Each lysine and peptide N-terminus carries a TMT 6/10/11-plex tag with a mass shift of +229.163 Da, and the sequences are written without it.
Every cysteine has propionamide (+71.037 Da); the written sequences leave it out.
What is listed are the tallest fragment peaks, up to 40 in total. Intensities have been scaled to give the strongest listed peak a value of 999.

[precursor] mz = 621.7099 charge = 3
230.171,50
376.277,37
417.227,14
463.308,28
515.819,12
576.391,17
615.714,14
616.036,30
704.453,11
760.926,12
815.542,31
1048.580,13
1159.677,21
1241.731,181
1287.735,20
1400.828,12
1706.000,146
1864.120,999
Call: LKDSQEQLSK - confident
Molecular formula: C73[13C]12H146N17[15N]3O25
Share of listed intensity explained: 18%
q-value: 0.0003
Protein match: Rho-associated protein kinase 2 (Rock2, P70336)
Neutral mass: 1862.108 Da
Fragment ions: {"230.171": "whole tag", "376.277": "y1+", "463.308": "y2+", "515.819": "b5++", "576.391": "y3+", "615.714": "precursor-H2O+++", "616.036": "precursor-NH3+++", "704.453": "y4+", "815.542": "b3+", "1048.580": "y7+", "1159.677": "b6+", "1287.735": "b7+", "1400.828": "b8+"}

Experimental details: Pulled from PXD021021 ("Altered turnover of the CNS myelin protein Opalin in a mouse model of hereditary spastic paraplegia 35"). Species of origin: Mus musculus. Conditions of this sample: material: brain myelin; mixed conditions: wild type and FA2H knockout at 6, 13 and 17 months. Protease used: trypsin. Source instrument: LTQ Orbitrap Velos. Fragment peaks have been charge-reduced to 1+ wherever their charge could be determined.